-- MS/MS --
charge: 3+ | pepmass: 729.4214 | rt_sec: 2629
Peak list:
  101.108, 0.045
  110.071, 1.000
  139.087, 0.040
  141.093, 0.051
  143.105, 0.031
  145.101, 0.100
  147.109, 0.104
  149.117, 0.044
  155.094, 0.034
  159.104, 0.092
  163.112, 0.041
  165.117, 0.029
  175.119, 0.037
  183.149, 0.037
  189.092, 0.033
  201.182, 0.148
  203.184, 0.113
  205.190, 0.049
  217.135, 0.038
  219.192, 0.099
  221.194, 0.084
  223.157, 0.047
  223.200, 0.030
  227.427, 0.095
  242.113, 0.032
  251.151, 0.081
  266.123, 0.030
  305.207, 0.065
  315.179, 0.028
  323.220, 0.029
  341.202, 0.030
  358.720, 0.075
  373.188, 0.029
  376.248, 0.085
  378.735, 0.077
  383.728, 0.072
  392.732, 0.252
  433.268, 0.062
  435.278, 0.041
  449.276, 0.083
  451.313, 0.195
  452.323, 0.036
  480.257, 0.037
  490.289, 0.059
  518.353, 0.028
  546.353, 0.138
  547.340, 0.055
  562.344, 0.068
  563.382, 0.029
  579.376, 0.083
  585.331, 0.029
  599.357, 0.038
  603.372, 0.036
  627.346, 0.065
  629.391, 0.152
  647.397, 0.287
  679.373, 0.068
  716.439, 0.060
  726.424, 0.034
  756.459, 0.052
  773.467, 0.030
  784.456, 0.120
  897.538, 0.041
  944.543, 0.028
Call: [+304.2054]-AGLTHLITMDLHQK[+304.2054] (65%); else [+304.2054]-AGLTHIITMDLHQK[+304.2054] (35%)
Assigned peaks under the best match: 451.31 -> y(1), 579.38 -> y(2), 716.44 -> y(3), 358.72 -> y(3)++, 944.54 -> y(5), 585.33 -> y(12)+++, 376.25 -> b(1), 433.27 -> b(2), 546.35 -> b(3), 647.40 -> b(4), 784.46 -> b(5), 392.73 -> b(5)++, 897.54 -> b(6), 449.28 -> b(6)++, 679.37 -> b(10)++, 562.34 -> y(2)-NH3, 629.39 -> b(4)-H2O, 383.73 -> b(5)-H2O++, 547.34 -> b(8)-H2O++, 518.35 -> a(3), 756.46 -> a(5), 251.15 -> internal HL, 266.12 -> internal HQ, 110.07 -> immonium H

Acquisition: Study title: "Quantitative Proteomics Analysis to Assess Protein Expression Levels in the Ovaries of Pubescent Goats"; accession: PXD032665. Derived from Capra hircus. Experimental condition: strain: Anhui white goat; material: ovary; itraq mix: prepubertal and pubertal ovaries. Proteolysis was carried out with trypsin. Instrument of acquisition: Q Exactive HF.